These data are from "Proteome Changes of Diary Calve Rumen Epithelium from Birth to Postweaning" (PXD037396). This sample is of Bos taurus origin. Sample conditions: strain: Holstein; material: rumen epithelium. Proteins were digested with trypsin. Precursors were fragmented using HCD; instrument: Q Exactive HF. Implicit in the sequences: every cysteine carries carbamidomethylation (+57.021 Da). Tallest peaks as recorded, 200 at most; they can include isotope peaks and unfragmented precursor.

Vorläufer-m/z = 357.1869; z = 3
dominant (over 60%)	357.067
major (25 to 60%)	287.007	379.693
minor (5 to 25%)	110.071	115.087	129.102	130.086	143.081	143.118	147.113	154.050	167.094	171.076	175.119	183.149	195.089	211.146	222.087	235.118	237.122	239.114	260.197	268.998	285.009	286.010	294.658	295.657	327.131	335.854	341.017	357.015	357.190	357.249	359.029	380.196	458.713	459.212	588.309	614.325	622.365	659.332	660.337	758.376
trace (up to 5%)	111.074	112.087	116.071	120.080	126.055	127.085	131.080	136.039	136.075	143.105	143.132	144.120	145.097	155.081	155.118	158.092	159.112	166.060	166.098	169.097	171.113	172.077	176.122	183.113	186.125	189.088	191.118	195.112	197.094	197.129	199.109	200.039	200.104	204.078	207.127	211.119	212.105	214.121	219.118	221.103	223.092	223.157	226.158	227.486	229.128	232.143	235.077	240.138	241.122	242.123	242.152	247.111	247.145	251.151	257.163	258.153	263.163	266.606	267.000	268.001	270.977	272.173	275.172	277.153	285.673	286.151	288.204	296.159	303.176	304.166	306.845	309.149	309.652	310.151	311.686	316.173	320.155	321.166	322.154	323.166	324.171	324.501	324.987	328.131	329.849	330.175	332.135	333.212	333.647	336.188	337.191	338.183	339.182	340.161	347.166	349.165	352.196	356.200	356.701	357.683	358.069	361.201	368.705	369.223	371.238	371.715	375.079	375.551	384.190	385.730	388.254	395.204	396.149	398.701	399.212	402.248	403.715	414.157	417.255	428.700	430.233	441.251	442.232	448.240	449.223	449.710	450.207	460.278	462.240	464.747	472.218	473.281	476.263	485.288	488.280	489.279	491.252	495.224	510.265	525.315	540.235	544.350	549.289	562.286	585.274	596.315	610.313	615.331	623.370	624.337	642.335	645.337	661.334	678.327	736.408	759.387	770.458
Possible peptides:
1) SM[+15.9949]VNPHIQK (strong)
Mods: oxidation on M2; Bonds covered: 7 of 8; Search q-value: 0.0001; Protein's organism: Bos taurus
Peak assignments: immonium H at 110.071; immonium H isotope at 111.074; y1-H2O at 129.102; y1-NH3 at 130.086; y1 at 147.113; b2-CH4SO at 171.076; b2-CH4SO isotope at 172.077; b2 at 235.077; y2-H2O at 257.163; y4 2+ at 263.163; y2 at 275.172; y5-NH3 2+ at 303.176; y5 2+ at 311.686; parent-CH4SO 3+ at 335.854; parent-CH4SO 3+ isotope at 336.188; y6 2+ at 368.705; b4-CH4SO at 384.190; y3 at 388.254; y4 at 525.315; y5 at 622.365; y5 isotope at 623.370; y6 at 736.408